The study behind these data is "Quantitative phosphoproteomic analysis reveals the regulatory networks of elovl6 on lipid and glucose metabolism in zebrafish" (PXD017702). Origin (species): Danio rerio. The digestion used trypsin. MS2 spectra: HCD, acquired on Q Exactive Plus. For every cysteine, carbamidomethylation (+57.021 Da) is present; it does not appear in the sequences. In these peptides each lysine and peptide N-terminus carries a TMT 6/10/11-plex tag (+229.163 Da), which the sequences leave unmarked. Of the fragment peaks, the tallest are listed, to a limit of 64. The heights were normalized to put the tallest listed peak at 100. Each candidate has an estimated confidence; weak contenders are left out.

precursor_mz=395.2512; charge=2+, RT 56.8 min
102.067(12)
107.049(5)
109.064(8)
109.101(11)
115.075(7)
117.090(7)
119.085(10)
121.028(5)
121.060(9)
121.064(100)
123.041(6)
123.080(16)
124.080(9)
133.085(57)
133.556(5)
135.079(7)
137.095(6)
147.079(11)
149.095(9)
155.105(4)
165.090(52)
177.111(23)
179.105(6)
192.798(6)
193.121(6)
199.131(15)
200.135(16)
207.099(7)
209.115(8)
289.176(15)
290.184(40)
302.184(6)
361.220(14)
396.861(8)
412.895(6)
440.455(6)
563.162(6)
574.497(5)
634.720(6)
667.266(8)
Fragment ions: none made
Top candidate: unknown